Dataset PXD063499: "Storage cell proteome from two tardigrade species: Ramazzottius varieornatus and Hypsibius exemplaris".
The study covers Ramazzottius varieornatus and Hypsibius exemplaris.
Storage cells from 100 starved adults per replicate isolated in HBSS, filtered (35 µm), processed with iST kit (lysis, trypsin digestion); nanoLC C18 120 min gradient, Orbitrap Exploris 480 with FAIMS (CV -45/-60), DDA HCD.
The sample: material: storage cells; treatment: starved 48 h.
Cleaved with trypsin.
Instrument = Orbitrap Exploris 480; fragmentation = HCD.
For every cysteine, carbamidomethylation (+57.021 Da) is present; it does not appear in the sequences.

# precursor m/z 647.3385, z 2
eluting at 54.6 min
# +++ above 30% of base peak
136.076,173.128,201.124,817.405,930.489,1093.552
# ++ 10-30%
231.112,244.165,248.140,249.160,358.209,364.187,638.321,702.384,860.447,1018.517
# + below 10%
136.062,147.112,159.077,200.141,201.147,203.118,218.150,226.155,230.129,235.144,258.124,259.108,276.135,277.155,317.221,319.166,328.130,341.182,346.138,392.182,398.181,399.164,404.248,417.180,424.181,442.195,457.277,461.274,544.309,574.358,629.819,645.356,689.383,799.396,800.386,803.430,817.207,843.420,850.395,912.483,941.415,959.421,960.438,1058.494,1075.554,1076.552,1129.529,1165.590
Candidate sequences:
  TVYLDGTSVNPK: 0.99
Elemental formula: C57H92N14O20 | Precursor error: +0.9 ppm | Source protein: Apple domain-containing protein (RvY_12231-1, A0A1D1VIR9) | Organism: Ramazzottius varieornatus
Fragment matches:
136.076 → imm Y
147.112 → y1
159.077 → internal-GT
173.128 → a2
201.124 → b2
226.155 → y2-18
244.165 → y2
249.160 → internal-YL-28
277.155 → internal-YL
341.182 → y3-17
358.209 → y3
364.187 → b3
392.182 → internal-YLD
457.277 → y4
544.309 → y5
645.356 → y6
702.384 → y7
799.396 → y8-18
800.386 → y8-17
817.405 → y8
912.483 → y9-18
930.489 → y9
1093.552 → y10